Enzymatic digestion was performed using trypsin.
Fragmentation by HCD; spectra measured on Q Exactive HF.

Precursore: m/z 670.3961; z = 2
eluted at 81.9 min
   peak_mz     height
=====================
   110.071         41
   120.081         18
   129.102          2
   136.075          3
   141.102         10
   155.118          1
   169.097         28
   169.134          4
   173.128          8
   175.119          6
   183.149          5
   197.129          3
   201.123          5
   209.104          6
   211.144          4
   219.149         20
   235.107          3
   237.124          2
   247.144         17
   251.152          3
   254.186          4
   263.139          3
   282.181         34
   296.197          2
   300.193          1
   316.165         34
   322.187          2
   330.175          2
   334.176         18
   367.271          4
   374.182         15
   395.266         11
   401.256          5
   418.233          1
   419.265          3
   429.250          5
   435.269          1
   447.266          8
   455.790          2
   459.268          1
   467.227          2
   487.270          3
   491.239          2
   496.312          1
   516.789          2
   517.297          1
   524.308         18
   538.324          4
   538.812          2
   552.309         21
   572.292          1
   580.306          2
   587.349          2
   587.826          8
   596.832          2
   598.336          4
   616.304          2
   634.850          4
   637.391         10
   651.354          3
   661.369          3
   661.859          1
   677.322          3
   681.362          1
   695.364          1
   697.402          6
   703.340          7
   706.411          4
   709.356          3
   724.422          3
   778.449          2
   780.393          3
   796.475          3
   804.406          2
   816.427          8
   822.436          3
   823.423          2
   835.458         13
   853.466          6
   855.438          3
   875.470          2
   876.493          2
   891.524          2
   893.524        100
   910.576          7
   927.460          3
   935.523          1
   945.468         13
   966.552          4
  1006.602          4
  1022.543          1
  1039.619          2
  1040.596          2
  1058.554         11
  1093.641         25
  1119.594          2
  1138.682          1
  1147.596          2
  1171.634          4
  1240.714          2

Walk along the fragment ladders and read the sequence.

The precursor has m/z 670.3961 and charge 2+, which gives a neutral mass of 1338.778 Da.

y ladder, starting at 19.018 for water plus a proton, read from the C-terminus:
y1 175.119: +156.101 = R
y3 435.269: +260.150 = a mass that would fit F + L/I
y4 598.336: +163.067 = Y
y5 697.402: +99.066 = V
y6 796.475: +99.073 = V
y7 893.524: +97.049 = P
y8 1006.602: +113.078 = L/I
y9 1093.641: +87.039 = S
y10 1240.714: +147.073 = F
From the last y ion to the intact peptide (MH+): 99.07 = V

b ladder as read from the N-terminus, with a proton (1.007) as the base:
b2 247.144: +246.137 = a mass that would fit F + V
b3 334.176: +87.032 = S
b4 447.266: +113.090 = L/I

Combined: VFSLPVVY[260.150]R. These steps give only the mass of each gap. L stands for leucine or isoleucine, which have the same mass.

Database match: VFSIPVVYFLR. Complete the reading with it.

260.150 Da is FL, whose residues add up to 260.152.
Calculated mass 1338.770 Da; observed 1338.778 Da.

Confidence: 0.99
Fragment ions:
m/z 120.081: imm. F
m/z 136.075: imm. Y
m/z 175.119: y1
m/z 219.149: a2
m/z 247.144: b2
m/z 296.197: internal PVV
m/z 316.165: b3-18
m/z 334.176: b3
m/z 419.265: a4
m/z 429.250: b4-18
m/z 435.269: y3
m/z 447.266: b4
m/z 538.324: y9-18^2
m/z 538.812: y9-17^2
m/z 598.336: y4
m/z 697.402: y5
m/z 796.475: y6
m/z 876.493: y7-17
m/z 893.524: y7
m/z 1006.602: y8
m/z 1093.641: y9
m/z 1240.714: y10